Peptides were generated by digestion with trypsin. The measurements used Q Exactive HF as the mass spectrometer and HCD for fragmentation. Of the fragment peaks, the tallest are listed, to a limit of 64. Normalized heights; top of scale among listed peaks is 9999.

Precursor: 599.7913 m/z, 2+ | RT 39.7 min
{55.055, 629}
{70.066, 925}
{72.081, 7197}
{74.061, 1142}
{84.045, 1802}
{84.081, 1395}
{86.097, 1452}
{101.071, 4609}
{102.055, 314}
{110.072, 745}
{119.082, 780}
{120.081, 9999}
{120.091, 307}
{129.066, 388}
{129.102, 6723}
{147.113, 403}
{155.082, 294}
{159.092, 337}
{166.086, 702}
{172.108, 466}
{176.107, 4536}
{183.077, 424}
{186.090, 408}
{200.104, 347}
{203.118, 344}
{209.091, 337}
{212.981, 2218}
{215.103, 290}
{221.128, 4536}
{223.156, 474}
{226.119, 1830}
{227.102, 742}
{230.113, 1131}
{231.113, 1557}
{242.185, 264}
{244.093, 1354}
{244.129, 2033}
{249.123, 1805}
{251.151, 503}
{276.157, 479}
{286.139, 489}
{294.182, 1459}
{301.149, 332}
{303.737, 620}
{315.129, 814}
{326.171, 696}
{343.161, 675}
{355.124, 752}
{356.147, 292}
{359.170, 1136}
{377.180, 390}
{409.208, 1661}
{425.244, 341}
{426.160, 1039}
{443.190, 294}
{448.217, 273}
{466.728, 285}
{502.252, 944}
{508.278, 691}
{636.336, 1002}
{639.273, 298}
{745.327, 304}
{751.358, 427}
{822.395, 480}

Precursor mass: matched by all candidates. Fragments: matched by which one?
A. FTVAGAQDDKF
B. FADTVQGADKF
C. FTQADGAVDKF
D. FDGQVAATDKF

C, that is, FTQADGAVDKF. Matched ions (b and y): 4 for A, 3 for B, 10 for C and 3 for D.

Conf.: high
Marked peaks: 166.086: y1; 294.182: y2; 409.208: y3; 508.278: y4; 636.336: y6; 751.358: y7; 822.395: y8; 249.123: b2; 377.180: b3; 448.217: b4; 466.728: y9-H2O++; 231.113: b2-H2O; 359.170: b3-H2O; 221.128: a2; 129.066: internal GA; 172.108: internal QA-CO; 200.104: internal QA; 215.103: internal VD; 230.113: internal TQ; 244.093: internal ADG; 244.129: internal DK; 286.139: internal AVD; 301.149: internal TQA; 315.129: internal QAD; 343.161: internal DGAV; 72.081: immonium V; 74.061: immonium T; 84.045: immonium Q-NH3; 84.081: immonium K-NH3; 101.071: immonium Q; 120.081: immonium F